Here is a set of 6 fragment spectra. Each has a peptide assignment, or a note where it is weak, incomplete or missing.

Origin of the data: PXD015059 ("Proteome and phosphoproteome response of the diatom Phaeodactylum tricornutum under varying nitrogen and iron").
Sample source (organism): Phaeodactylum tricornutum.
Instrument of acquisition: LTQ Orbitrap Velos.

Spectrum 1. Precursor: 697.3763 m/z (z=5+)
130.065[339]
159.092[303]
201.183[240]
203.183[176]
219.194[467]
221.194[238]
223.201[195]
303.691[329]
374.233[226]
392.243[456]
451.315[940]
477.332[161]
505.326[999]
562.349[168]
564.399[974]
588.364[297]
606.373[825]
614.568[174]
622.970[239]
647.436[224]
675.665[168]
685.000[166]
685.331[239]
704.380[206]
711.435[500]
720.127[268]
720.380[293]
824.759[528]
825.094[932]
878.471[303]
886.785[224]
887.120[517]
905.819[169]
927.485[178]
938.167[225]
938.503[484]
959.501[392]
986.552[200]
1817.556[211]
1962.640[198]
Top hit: no peptide assigned
Measured neutral mass: 3481.845 Da

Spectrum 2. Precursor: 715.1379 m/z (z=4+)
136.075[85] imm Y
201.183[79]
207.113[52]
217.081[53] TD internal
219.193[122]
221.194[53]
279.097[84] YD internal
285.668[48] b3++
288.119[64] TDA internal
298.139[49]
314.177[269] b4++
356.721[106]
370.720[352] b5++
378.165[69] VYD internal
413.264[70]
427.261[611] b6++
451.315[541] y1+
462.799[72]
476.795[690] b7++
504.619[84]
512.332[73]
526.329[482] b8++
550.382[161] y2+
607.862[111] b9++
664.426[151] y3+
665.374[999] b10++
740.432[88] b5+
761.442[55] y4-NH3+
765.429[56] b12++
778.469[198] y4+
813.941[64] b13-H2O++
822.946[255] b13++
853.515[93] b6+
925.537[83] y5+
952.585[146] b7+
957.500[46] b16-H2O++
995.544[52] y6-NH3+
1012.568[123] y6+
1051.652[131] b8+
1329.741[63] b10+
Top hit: (itraq8)-GAHGIIVVYDVTDAESFNNVK(itraq8) picked at isotope +1
Confidence: 99%
Could also be: none
Modifications: an iTRAQ 8-plex tag on the N-terminus and an iTRAQ 8-plex tag on K21
Measured neutral mass: 2856.522 Da (M+1 peak)

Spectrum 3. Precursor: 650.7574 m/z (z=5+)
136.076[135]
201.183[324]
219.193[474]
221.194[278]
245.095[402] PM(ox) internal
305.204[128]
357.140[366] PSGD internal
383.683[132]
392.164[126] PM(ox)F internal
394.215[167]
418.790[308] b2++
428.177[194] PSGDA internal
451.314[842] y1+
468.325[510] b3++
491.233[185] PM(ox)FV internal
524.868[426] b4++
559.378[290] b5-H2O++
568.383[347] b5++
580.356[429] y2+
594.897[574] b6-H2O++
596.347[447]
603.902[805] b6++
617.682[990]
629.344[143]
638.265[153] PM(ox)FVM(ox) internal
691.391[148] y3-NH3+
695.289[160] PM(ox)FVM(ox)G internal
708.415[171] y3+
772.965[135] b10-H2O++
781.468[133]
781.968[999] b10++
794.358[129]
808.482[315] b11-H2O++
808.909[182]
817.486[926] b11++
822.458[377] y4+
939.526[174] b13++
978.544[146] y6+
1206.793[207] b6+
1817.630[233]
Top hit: (itraq8)-K(itraq8)VVISAPSGDAPM(ox)FVM(ox)GVNQEK(itraq8) picked at isotope +1
Confidence: 85%
Could also be: (itraq8)-K(itraq8)VVISAPSGDAP(ox)MFVM(ox)GVNQEK(itraq8) picked at isotope +1 15%
Modifications: an iTRAQ 8-plex tag on the N-terminus, an iTRAQ 8-plex tag on K1, oxidation on M13, oxidation on M16 and an iTRAQ 8-plex tag on K22
Measured neutral mass: 3248.751 Da (M+1 peak)

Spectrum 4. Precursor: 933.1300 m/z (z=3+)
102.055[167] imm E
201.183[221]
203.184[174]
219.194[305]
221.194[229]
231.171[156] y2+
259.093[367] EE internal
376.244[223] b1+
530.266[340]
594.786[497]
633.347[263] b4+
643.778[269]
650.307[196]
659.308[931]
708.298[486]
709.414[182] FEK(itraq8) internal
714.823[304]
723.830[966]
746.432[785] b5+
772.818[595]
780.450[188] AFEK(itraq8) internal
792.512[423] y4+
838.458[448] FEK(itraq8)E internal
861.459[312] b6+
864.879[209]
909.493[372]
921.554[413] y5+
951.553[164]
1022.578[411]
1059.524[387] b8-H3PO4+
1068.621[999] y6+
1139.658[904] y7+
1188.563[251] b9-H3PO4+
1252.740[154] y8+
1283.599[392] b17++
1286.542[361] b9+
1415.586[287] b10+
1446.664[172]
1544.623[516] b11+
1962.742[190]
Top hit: (itraq8)-AGEALDS(ph)EEEELAFEK(itraq8)ELV picked at isotope +1
Confidence: 99%
Could also be: none
Modifications: an iTRAQ 8-plex tag on the N-terminus, phosphorylation on S7 and an iTRAQ 8-plex tag on K16
Measured neutral mass: 2796.368 Da (M+1 peak)

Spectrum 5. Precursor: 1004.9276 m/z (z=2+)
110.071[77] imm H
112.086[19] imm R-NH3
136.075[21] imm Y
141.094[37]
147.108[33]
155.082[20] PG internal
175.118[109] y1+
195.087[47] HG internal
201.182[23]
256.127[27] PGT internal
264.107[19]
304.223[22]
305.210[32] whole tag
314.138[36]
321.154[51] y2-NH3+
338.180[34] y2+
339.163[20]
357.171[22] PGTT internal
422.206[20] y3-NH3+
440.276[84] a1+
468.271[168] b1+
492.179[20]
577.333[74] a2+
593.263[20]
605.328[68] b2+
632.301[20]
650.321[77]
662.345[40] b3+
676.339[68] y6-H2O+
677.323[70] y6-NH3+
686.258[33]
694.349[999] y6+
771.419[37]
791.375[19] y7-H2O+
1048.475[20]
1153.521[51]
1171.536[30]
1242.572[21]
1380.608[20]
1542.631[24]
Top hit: (itraq8)-YHGHSM(ox)S(ph)DPGTTYR
Confidence: 45%
Could also be: (itraq8)-YHGHS(ph)M(ox)SDPGTTYR 45%
Measured neutral mass: 2007.841 Da

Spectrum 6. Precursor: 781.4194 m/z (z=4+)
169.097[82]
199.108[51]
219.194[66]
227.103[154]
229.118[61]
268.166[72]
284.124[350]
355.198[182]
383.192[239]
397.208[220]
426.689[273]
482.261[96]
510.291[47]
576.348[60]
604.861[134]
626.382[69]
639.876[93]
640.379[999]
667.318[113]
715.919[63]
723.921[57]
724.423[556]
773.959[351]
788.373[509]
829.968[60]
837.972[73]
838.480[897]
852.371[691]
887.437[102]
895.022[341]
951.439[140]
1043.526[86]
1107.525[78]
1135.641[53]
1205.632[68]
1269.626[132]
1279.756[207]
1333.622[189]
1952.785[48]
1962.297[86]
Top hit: unidentified
Measured neutral mass: 3121.648 Da